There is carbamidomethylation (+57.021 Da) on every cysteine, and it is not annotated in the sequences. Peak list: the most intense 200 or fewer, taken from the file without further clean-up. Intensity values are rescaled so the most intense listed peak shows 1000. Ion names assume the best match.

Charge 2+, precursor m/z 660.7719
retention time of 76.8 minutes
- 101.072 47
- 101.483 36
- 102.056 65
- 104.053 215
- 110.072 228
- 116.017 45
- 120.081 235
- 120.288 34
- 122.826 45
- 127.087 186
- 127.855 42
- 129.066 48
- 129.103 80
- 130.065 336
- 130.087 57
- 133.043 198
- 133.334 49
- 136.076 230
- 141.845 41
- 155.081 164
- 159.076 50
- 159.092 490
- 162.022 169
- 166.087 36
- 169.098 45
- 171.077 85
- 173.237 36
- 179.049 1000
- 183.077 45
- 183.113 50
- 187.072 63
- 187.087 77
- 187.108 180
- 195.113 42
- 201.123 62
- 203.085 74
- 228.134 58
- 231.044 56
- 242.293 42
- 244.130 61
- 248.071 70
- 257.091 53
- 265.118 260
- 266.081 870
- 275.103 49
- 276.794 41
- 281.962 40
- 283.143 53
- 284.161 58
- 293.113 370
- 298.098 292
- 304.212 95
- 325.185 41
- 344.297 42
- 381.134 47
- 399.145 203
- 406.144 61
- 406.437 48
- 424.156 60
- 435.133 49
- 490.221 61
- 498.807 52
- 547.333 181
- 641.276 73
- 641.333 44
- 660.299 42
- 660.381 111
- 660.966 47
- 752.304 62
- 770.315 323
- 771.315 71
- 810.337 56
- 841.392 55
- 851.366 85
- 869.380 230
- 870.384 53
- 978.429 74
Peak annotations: 179.049 y1, 266.081 y2, 159.092 imm(W), 770.315 b6, 298.098 b2, 869.380 b7, 110.072 imm(H), 399.145 b3, 133.043 a1, 851.366 b7-H2O, 641.276 b5, 771.315 b6 13C, 248.071 y2-H2O, 102.056 imm(E), 752.304 b6-H2O, 841.392 a7, 870.384 b7 13C, 381.134 b3-H2O
Best candidate: CHTLEEVWSC, probability 0.99
PTMs: only the fixed ones
Chemical formula: C55H81N15O19S2
Calculated monoisotopic mass: 1319.5275 Da
Precursor mass error: +1.4 ppm
Matched intensity: 46%
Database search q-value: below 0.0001
Organism: Homo sapiens
Precursor neutral mass: 1319.529 Da
Termini: one end was not made by the enzyme
Stretches of unproven order: C1-H2, L4-E5

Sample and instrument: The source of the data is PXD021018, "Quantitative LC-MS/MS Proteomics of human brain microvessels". Species: Homo sapiens. Sample conditions: material: brain microvessels; extract: tryptic peptides (FASP). Proteins were digested with trypsin. Spectra were recorded on Q Exactive HF using HCD fragmentation.